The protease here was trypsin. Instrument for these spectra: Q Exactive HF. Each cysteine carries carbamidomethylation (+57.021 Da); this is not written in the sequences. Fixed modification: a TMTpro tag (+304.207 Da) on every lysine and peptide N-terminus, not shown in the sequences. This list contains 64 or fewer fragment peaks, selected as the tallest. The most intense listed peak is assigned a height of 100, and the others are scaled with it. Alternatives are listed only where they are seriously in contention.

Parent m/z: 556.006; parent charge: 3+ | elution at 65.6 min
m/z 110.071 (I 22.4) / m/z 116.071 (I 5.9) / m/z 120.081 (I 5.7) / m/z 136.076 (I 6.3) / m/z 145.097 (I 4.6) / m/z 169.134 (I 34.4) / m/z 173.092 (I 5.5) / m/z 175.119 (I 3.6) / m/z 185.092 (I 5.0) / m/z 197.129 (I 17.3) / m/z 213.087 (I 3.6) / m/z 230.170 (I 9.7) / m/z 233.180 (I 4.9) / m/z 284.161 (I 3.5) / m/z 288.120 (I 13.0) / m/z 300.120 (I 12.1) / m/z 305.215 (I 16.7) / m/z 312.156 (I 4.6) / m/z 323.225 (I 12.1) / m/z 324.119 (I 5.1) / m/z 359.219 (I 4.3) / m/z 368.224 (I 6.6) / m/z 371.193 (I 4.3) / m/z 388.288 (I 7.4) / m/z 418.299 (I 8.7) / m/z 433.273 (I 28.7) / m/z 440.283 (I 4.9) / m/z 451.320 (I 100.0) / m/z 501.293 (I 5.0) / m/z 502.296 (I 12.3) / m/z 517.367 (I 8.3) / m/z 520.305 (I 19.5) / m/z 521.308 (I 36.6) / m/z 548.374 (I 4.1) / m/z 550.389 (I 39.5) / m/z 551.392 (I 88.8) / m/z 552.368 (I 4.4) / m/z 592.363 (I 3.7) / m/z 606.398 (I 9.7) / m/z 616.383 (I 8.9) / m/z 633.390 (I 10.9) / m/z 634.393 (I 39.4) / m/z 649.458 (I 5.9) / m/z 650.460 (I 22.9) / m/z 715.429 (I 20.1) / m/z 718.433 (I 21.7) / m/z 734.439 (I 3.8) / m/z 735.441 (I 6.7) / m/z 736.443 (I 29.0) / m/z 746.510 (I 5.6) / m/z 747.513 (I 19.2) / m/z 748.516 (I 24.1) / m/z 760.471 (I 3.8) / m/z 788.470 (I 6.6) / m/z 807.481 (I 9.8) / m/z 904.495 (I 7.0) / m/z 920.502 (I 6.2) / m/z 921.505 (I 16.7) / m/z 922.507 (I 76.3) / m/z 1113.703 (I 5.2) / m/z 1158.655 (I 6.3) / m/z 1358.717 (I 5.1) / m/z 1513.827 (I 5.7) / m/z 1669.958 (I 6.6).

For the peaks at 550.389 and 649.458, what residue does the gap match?
A residue mass of 99.068, that of valine (V), matches the observed gap of 99.069.

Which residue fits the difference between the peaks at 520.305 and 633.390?
The step is 113.085; leucine or isoleucine (L/I) has residue mass 113.084 and matches it.

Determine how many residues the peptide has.
The peptide is 10 residues long.

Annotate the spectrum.
m/z 451.320: y_1
m/z 550.389: y_2
m/z 649.458: y_3
m/z 746.510: y_4
m/z 433.273: b_1
m/z 520.305: b_2
m/z 633.390: b_3
m/z 734.439: b_4
m/z 920.502: b_6
m/z 502.296: b_2-18
m/z 288.120: int TAD
m/z 312.156: int DPV
m/z 305.215: tag ion

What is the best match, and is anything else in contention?
QSLTADPVVK (confidence 99%)

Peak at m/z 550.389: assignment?
At m/z 550.389: y_2, corresponding to the last 2 residues (VK), charge 1+.

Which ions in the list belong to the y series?
y1, y2, y3 and y4.